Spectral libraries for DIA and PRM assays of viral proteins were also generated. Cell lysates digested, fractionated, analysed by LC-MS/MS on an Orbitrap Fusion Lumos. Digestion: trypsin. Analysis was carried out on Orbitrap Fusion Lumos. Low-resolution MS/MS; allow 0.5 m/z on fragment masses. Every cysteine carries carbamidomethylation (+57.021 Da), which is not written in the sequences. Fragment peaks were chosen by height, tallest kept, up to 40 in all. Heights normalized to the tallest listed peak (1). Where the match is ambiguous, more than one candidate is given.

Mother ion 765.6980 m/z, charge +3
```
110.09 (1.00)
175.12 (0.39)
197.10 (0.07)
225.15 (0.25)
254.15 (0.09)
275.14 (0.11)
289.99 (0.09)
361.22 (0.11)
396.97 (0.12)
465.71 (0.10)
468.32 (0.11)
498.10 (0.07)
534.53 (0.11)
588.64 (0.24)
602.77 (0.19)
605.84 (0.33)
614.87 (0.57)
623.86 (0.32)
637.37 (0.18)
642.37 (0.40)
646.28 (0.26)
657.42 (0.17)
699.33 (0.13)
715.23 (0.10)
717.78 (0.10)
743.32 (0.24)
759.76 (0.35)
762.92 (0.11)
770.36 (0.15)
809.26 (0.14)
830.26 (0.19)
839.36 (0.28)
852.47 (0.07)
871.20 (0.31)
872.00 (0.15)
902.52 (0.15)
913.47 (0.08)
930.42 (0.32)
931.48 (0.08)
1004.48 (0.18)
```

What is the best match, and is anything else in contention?
IREEELCHHSSSSTPLAADR (0.99)

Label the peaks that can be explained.
110.09  imm. H
175.12  y1
289.99  y2
361.22  y3
465.71  b7²⁺
534.53  b8²⁺
602.77  b9²⁺
605.84  y12-H2O²⁺
614.87  y12²⁺
637.37  b10-H2O²⁺
642.37  y6
646.28  b10²⁺
657.42  b5
743.32  y7
759.76  p-H2O³⁺
770.36  b6
913.47  b7-NH3
930.42  b7
931.48  b7+i
1004.48  y10

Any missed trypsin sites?
1; cleavage was missed after R2.

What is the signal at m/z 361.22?
Peak m/z 361.22 -> y3: the last 3 residues (ADR), charge 1+.